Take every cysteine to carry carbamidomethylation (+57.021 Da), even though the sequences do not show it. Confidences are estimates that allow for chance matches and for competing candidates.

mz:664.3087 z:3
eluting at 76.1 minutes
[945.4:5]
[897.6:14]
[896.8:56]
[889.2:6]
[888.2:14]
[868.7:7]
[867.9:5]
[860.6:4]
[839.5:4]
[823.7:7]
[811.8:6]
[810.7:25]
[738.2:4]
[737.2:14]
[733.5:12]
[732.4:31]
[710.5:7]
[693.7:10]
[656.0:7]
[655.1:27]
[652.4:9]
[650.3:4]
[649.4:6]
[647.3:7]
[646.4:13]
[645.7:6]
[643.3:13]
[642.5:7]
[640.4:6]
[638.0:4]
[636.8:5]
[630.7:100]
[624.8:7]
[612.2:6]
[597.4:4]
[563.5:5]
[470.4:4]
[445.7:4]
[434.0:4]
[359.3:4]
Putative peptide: TPGDFSYAYQ[Deamidated]KPEETTR (90%)
Modifications: deamidation on Q10 | Theoretical neutral mass: 1989.8956 Da | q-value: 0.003 | Source protein: Microtubule-associated protein 1B (MAP1B, P46821) | Protein positions: 1864-1880 | Observed mass: 1989.904 Da
Marked peaks: 612.2 is y10++, 630.7 is b11++ or y16+++, 693.7 is y11++, 732.4 is y6, 733.5 is y6 M+1, 737.2 is y12++, 810.7 is y13++, 839.5 is b8, 868.7 is y14++, 888.2 is y15-H2O++ or y15-NH3++, 896.8 is y15++, 945.4 is y16++

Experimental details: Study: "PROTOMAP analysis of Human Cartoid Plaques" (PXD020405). Sample source (organism): Homo sapiens. Experimental condition: material: carotid atherosclerotic plaque tissue; clinical group: carotid atherosclerosis; method: SDS-PAGE in-gel tryptic digest, label-free LC-MS/MS; fraction: gel band 7. The enzyme used for digestion was trypsin. The experiment used CID for fragmentation. Fragments were measured at unit resolution, so match them within 0.5 m/z.